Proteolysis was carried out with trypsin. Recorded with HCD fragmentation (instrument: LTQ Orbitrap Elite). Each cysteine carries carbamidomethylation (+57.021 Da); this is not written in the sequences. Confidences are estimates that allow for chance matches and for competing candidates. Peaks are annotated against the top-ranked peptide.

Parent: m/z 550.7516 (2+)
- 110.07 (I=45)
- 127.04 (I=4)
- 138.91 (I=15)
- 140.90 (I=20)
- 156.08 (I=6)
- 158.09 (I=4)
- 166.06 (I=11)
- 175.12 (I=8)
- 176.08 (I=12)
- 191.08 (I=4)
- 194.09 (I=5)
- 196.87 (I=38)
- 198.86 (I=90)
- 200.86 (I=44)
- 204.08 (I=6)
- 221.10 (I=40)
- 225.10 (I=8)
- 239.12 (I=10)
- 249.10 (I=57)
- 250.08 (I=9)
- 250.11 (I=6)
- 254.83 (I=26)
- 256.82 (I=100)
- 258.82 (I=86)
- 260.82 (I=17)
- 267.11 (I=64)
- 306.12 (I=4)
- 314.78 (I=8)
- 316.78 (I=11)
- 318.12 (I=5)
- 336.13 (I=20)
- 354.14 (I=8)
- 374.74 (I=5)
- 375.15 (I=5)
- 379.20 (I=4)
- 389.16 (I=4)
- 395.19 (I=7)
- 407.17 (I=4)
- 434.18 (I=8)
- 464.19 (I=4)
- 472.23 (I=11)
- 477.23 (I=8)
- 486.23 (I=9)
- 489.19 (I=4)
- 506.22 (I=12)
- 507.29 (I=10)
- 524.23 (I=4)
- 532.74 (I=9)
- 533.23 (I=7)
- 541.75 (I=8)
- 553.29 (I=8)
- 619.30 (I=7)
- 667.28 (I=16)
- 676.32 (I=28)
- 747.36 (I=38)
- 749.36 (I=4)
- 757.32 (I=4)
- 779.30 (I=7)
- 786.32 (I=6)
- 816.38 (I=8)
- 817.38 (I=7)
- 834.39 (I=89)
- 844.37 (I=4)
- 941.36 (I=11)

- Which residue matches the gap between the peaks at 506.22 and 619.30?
  The gap is 113.08, which matches leucine or isoleucine (L/I), residue mass 113.08.

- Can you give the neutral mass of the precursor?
  It is 1099.489 Da, since (m/z − 1.00728) × 2 gives that value.

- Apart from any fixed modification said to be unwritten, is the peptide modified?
  The answer is no.

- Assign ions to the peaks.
  y1 +R at 175.12 | y4 +NCG at 506.22 | y5 +L at 619.30 | y6 +G at 676.32 | y7 +A at 747.36 | y8 +S at 834.39 | y9 2+ +H at 486.23 | b2 +EH at 267.11 | b3 +S at 354.14 | y1-NH3 at 158.09 | y3-NH3 at 375.15 | y4-NH3 at 489.19 | y8-H2O at 816.38 | y9-H2O 2+ at 477.23 | b2-H2O at 249.10 | b3-H2O at 336.13 | b4-H2O at 407.17 | b5-H2O at 464.19 | a2 at 239.12 | precursor-H2O 2+ at 541.75 | immonium H at 110.07

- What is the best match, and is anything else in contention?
  EHSAGLNCGR 99%

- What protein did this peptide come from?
  Malate synthase (MLS1, Q5APD2), residues 275 to 284.

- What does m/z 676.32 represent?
  The identity of the m/z 676.32 peak is y6: the last 6 residues (GLNCGR), charge 1+.